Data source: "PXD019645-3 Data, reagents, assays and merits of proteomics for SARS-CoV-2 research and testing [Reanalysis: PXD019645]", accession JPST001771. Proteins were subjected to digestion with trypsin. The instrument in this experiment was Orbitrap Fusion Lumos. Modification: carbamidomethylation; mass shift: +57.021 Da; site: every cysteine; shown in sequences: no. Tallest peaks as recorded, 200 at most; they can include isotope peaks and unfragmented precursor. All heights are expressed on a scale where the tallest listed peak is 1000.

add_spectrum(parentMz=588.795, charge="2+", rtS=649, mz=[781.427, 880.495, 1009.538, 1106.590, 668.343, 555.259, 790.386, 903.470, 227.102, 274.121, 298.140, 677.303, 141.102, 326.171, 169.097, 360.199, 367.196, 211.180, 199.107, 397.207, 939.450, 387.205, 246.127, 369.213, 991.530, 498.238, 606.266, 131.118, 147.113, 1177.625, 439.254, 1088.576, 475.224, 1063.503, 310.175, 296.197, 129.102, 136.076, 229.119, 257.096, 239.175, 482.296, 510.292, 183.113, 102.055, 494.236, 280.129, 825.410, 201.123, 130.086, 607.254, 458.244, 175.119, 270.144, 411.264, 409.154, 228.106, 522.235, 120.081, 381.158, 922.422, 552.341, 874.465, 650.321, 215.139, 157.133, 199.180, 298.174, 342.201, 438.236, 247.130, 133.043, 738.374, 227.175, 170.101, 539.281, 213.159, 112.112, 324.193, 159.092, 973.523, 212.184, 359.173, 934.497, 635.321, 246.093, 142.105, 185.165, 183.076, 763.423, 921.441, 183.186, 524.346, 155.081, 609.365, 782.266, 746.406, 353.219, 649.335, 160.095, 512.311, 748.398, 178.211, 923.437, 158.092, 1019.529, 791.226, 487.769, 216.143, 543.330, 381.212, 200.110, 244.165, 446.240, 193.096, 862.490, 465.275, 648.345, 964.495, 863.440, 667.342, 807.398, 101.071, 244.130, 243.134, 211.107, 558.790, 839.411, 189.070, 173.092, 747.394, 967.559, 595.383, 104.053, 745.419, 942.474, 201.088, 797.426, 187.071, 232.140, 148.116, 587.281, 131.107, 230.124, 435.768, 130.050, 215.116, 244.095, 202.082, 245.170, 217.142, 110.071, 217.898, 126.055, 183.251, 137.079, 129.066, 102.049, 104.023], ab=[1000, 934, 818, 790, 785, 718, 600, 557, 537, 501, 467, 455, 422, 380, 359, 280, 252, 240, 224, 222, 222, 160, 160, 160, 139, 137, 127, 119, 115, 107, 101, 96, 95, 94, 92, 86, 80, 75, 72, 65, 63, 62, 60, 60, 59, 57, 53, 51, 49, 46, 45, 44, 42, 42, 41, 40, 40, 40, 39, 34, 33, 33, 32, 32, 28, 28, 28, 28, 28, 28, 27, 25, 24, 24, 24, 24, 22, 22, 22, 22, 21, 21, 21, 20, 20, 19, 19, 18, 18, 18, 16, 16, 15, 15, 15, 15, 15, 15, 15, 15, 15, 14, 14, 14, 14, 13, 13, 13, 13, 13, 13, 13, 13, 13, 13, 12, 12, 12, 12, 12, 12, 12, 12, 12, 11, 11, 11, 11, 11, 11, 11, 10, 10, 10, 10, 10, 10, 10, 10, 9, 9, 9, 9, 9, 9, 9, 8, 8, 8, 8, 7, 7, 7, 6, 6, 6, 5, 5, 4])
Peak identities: 104.053 imm. M, 133.043 imm. C(cam), 158.092 y1-NH3, 175.119 y1, 215.116 y2-NH3, 232.140 y2, 246.127 a2, 247.130 a2 M+1, 274.121 b2, 360.199 y4, 387.205 b3, 458.244 internal-CILA, 475.224 y5, 606.266 y6, 677.303 y7, 790.386 y8, 903.470 y9, 1063.503 y10
Best candidate: ICILAMDGAGR
Probability correct: 99%
Mods: only the fixed ones
Elemental formula: C48H85N15O15S2
Theoretical neutral mass: 1175.5791 Da
Backbone bonds with an ion: 9 of 10
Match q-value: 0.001
Neutral mass: 1175.575 Da